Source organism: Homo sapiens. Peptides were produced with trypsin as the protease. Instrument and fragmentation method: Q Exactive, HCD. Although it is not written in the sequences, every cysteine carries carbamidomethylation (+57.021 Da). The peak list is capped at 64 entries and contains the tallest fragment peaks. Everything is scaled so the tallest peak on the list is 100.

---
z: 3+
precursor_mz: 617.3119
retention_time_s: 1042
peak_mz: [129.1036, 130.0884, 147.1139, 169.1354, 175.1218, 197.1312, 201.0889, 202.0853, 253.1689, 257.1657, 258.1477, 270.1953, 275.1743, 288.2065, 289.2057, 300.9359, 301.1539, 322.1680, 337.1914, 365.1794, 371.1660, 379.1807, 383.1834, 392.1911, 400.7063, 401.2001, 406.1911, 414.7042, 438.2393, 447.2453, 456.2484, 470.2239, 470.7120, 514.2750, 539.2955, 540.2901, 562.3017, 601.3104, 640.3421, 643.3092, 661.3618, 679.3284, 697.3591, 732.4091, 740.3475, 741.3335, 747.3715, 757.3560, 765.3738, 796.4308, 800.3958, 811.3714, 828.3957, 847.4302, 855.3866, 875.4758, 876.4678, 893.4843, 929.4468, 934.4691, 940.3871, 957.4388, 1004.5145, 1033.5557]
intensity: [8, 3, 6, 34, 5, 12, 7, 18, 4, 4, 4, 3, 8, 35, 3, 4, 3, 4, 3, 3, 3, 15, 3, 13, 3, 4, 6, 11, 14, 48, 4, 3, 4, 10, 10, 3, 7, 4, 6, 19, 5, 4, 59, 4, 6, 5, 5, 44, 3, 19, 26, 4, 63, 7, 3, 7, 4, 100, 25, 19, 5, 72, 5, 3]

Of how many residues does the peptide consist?
It has 16 residues.

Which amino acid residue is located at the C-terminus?
Lysine, K.

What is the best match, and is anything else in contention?
1) LREDENAEPVGTTYQK, 99%

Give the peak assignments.
| m/z | ion |
|---|---|
| 129.1036 | y1-H2O |
| 130.0884 | y1-NH3 |
| 147.1139 | y1 |
| 169.1354 | int(PV-CO) |
| 197.1312 | int(PV) |
| 201.0889 | int(AE) |
| 253.1689 | b2-NH3 |
| 257.1657 | y2-H2O |
| 258.1477 | y2-NH3 |
| 270.1953 | b2 |
| 275.1743 | y2 |
| 379.1807 | b6²⁺ |
| 406.1911 | b7-NH3²⁺ |
| 414.7042 | b7²⁺ |
| 438.2393 | y3 |
| 447.2453 | y8²⁺ |
| 456.2484 | int(PVGTT) |
| 470.7120 | b8-NH3²⁺ |
| 539.2955 | y4 |
| 640.3421 | y5 |
| 643.3092 | b5 |
| 697.3591 | y6 |
| 757.3560 | b6 |
| 796.4308 | y7 |
| 800.3958 | a7 |
| 811.3714 | b7-NH3 |
| 828.3957 | b7 |
| 875.4758 | y8-H2O |
| 893.4843 | y8 |
| 929.4468 | a8 |
| 957.4388 | b8 |
| 1004.5145 | y9-H2O |

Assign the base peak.
m/z 893.4843 is due to y8, that is, the last 8 residues (PVGTTYQK), charge 1+.

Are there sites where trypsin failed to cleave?
The count is 1, after R2.